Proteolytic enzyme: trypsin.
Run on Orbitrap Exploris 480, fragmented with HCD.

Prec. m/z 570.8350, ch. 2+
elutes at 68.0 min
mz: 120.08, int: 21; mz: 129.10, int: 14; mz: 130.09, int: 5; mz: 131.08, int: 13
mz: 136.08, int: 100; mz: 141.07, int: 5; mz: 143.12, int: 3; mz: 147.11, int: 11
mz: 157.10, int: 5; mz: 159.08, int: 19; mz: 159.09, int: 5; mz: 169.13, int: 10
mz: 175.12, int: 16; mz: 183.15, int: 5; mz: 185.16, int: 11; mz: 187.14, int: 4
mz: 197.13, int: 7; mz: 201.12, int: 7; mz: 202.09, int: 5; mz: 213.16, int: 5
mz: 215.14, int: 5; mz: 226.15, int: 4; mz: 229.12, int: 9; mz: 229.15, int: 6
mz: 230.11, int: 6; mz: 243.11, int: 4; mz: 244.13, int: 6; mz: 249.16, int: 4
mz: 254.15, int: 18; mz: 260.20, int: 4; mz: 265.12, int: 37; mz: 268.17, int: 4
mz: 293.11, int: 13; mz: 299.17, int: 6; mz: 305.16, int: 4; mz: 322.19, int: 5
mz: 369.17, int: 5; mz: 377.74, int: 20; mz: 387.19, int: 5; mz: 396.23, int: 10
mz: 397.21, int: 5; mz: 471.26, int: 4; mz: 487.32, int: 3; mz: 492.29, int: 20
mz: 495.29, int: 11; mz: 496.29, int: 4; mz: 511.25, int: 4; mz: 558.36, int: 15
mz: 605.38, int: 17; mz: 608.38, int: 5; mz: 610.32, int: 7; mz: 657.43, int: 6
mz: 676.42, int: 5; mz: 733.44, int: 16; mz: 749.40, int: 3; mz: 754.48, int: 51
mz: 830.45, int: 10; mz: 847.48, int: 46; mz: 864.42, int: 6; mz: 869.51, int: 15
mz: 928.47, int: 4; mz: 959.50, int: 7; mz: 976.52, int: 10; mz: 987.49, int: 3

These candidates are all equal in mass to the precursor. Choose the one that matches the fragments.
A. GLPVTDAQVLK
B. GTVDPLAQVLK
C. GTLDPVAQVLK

Final answer: C, GTLDPVAQVLK.

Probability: 0.99
Matched peaks: [(129.10, "y_1-18"), (130.09, "y_1-17"), (131.08, "a_2"), (141.07, "b_2-18"), (147.11, "y_1"), (159.08, "b_2"), (254.15, "b_3-18"), (260.20, "y_2"), (268.17, "PVA internal"), (299.17, "VAQ internal"), (369.17, "b_4-18"), (377.74, "y_7(2+)"), (387.19, "b_4"), (487.32, "y_4"), (495.29, "PVAQV internal"), (558.36, "y_5"), (608.38, "PVAQVL internal"), (657.43, "y_6"), (754.48, "y_7"), (869.51, "y_8")]